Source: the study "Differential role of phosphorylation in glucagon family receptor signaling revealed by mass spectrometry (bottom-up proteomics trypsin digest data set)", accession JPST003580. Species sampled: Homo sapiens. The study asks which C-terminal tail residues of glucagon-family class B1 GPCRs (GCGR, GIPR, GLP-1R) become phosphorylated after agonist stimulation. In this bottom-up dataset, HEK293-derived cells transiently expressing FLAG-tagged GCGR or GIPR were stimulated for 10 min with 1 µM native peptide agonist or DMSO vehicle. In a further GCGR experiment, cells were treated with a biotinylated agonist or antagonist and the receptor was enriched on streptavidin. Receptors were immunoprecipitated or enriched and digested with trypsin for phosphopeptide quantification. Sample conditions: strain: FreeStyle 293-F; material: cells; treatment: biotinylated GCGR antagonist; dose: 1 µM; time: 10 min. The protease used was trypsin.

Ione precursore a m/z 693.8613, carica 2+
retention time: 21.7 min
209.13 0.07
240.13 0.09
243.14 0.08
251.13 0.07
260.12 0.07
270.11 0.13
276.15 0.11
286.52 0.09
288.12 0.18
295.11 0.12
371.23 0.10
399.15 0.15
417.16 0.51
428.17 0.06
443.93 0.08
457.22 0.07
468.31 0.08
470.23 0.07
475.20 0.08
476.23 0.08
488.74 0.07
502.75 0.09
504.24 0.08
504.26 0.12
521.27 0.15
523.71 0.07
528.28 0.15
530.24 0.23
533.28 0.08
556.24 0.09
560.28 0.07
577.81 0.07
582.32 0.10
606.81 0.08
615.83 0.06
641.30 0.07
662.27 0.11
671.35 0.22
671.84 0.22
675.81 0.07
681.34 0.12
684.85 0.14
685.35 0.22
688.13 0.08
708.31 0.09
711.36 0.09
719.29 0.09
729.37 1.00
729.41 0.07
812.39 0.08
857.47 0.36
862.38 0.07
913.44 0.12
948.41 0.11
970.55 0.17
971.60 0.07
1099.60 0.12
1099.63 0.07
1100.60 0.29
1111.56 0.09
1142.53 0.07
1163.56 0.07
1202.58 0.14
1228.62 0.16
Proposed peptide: (cam)-TEELKPQVEEK, 0.85
Calculated mass: 1385.7038 Da
Precursor error: +3.0 ppm
Explained intensity: 46%
Cleavages seen: 7 of 10
Neutral mass: 1385.708 Da
Residues whose order the peaks leave open: P6-Q7, V8-E9, E10-K11
Peaks accounted for:
260.12: a2
270.11: b2-H2O
288.12: b2
371.23: int ELK
399.15: b3-H2O
417.16: b3
504.26: y4
530.24: b4
684.85: precursor-H2O++
685.35: precursor-NH3++
711.36: y6-H2O
729.37: y6
857.47: y7
970.55: y8
1099.60: y9
1111.56: b9
1228.62: y10